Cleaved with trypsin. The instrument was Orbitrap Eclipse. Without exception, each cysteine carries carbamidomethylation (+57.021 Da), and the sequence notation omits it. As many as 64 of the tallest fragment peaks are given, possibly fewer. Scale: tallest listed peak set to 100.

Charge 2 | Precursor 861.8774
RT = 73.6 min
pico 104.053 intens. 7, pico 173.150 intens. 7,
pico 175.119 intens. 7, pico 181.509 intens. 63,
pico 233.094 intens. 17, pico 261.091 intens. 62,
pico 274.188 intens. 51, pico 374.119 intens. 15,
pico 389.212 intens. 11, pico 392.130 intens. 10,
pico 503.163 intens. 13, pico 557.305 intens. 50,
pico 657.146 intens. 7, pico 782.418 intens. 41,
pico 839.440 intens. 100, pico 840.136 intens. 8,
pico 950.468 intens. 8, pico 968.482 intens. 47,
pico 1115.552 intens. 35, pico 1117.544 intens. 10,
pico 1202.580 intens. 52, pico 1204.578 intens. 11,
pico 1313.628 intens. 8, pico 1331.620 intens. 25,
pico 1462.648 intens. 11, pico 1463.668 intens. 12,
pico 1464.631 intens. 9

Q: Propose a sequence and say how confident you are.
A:
* EMMESFEGPQPADVR [0.99]

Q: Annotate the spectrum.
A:
y1 175.12
y2 274.19
y3 389.21
y5 557.31
y7 782.42
y8 839.44
y9 968.48
y10 1115.55
y11 1202.58
y12 1331.62
b2 261.09
b3 392.13
y9-H2O 950.47
b3-H2O 374.12
b4-H2O 503.16
a2 233.09
imm. M 104.05

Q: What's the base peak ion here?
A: m/z 839.440 is assigned as y8, that is, the last 8 residues (GPQPADVR), charge 1+.